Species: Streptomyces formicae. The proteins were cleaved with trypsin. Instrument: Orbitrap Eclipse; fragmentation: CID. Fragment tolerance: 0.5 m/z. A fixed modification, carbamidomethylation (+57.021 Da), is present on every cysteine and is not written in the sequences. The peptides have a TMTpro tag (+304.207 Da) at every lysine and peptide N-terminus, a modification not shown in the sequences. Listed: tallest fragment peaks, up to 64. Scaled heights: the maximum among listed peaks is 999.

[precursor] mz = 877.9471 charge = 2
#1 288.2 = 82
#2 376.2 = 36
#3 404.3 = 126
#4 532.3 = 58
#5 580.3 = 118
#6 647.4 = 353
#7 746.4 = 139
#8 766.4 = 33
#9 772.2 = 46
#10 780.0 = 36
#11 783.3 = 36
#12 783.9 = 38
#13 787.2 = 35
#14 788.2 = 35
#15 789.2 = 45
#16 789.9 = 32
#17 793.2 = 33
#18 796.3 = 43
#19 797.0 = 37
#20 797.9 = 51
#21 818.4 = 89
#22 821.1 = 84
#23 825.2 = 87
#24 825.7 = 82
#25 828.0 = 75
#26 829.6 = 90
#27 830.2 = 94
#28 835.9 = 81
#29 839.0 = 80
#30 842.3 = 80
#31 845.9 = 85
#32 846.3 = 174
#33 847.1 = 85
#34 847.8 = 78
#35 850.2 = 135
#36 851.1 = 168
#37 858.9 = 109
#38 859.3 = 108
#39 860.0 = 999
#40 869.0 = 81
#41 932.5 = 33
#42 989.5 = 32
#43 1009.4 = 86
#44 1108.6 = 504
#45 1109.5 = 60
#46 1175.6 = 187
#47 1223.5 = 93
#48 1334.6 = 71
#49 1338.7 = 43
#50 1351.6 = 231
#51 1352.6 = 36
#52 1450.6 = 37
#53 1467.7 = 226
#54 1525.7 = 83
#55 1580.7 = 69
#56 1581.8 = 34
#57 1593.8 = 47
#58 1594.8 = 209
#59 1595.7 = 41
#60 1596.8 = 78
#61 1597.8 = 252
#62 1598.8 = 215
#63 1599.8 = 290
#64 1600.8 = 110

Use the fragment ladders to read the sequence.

The precursor ion (m/z 877.9471, charge 2+) has a neutral mass of 1753.880 Da.

y ions, from the C-terminus, starting at water plus a proton (19.018):
y2 288.2: +269.2 = a gap, perhaps L/I + R
y4 580.3: +292.1 = a gap, perhaps E + Y
y ion 766.4: +186.1 = a gap, perhaps W, or A + D, or E + G, or S + V
y ion 1009.4: +243.0 = a gap, perhaps D + Q, or E + N, or G + W, or R + S
y ion 1108.6: +99.2 = V
y ion 1223.5: +114.9 = D
y ion 1351.6: +128.1 = Q
End of the y ladder to MH+: 403.3 = V with the terminal +304.21

b ions read from the N-terminal end; the starting point is a proton (1.007):
b1 404.3: +403.3 = V with the terminal +304.21
b2 532.3: +128.0 = Q
b3 647.4: +115.1 = D
b4 746.4: +99.0 = V
b ion 932.5: +186.1 = a gap, perhaps W, or A + D, or E + G, or S + V
b ion 989.5: +57.0 = G
b ion 1175.6: +186.1 = a gap, perhaps W, or A + D, or E + G, or S + V
b ion 1338.7: +163.1 = Y
b ion 1467.7: +129.0 = E
b ion 1580.7: +113.0 = L/I
What remains between the final b ion and the whole peptide (MH+, less water)? 156.2 = R

That gives VQDV<186.1>G<186.1>YELR; these steps do not settle the rest. Mass does not tell L from I, so L stands for either.

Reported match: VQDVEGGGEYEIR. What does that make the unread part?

186.1 = EG (calculated 186.064)
186.1 = GE (calculated 186.064)
The whole peptide comes to 1753.881 Da, against 1753.880 measured.

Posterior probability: 0.99
Assigned peaks: 1108.6 y10; 647.4 b3; 1351.6 y12; 1467.7 b11; 1175.6 b9; 746.4 b4; 404.3 b1; 580.3 y4; 1223.5 y11; 1009.4 y9; 288.2 y2; 869.0 prec-H2O^2; 1334.6 y12-NH3; 1580.7 b12; 1109.5 y10 isotope; 532.3 b2; 1338.7 b10; 1450.6 b11-NH3; 376.2 a1; 1352.6 y12 isotope; 1581.8 b12 isotope; 766.4 y6; 932.5 b6; 989.5 b7